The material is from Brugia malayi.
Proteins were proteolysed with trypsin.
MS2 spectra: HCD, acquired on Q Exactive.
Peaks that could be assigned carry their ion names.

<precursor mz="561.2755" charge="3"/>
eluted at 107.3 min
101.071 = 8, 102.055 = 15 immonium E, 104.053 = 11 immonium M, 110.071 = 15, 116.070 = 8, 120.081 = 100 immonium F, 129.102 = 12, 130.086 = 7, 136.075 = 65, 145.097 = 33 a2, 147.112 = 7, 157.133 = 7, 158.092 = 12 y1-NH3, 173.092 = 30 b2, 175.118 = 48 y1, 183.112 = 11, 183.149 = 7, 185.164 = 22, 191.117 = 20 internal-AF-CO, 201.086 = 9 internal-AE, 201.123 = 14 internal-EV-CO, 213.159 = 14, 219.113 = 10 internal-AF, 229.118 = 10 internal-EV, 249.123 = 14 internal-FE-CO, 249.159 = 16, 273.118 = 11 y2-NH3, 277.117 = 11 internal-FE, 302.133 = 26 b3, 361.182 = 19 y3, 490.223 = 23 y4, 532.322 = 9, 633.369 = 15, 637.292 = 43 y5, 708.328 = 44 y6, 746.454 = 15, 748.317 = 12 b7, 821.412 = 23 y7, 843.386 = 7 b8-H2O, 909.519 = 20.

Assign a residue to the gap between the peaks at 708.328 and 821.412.
The residue matching the gap of 113.084 is leucine or isoleucine (L/I), residue mass 113.084.

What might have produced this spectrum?
- TAEVMSEILAFEADR (0.99)

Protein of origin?
V-type proton ATPase subunit (Bma-vha-16, A0A1I9G668), residues 230 to 244.

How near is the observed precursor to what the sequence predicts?
Using the theoretical m/z of 561.2749, one obtains an error of +1.1 ppm.